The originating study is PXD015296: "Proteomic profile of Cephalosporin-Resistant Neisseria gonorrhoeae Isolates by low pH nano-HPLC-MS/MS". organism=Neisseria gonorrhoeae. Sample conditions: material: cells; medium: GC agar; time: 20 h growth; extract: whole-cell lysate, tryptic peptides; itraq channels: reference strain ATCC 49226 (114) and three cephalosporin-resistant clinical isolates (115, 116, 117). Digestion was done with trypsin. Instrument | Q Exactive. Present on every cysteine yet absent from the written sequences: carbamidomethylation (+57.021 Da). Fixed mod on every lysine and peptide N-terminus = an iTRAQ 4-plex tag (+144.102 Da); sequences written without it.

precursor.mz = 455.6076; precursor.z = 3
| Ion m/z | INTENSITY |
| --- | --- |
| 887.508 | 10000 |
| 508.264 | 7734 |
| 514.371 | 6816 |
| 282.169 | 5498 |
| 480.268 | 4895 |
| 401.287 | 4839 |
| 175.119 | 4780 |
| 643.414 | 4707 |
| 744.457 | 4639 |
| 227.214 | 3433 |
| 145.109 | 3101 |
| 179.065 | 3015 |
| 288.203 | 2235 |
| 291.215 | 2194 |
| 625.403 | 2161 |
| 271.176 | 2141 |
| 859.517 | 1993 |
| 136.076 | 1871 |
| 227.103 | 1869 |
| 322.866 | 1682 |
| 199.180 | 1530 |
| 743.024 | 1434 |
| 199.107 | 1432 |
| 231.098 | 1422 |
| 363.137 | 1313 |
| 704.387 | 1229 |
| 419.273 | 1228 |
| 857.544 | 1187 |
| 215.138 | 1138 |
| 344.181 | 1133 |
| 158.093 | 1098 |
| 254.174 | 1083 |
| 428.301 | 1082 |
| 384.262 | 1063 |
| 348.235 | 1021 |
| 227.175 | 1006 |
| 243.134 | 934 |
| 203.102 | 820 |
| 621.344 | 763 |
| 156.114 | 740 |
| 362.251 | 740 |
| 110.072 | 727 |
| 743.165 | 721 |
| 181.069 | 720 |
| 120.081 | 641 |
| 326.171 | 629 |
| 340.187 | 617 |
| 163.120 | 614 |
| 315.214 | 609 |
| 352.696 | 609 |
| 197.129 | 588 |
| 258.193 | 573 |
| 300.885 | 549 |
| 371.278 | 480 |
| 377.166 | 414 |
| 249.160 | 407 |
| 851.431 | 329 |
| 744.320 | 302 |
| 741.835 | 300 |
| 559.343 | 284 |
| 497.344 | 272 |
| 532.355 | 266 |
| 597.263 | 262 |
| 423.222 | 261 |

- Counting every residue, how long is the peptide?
  10 residues long.

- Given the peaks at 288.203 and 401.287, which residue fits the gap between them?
  The gap equals 113.084 and corresponds to leucine or isoleucine (L/I), which has a residue mass of 113.084.

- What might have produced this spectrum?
  1) HPELTELLLR [0.99]

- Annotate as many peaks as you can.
  b(3) (508.26) | y(4) (514.37) | b(1) (282.17) | a(3) (480.27) | y(3) (401.29) | y(1) (175.12) | y(5) (643.41) | y(6) (744.46) | cleaved tag (145.11) | y(2) (288.20) | y(5)-H2O (625.40) | y(2)-NH3 (271.18) | PE internal (227.10) | LL-CO internal (199.18) | PE-CO internal (199.11) | TE internal (231.10) | b(5)-H2O (704.39) | y(7) (857.54) | LT internal (215.14) | ELT internal (344.18) | y(1)-NH3 (158.09) | a(1) (254.17) | y(3)-NH3 (384.26) | LL internal (227.18) | EL internal (243.13) | TE-CO internal (203.10) | b(4) (621.34) | H immonium (110.07) | ELT-H2O internal (326.17) | PEL internal (340.19) | b(5)-H2O++ (352.70) | LT-H2O internal (197.13) | b(6) (851.43) | y(4)-NH3 (497.34)

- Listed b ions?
  b1, b3, b4 and b6.

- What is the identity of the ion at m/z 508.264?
  m/z 508.264 represents b(3), namely the first 3 residues (HPE), charge 1+.

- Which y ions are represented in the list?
  y1, y2, y3, y4, y5, y6 and y7.

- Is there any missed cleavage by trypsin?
  Missed sites: 0.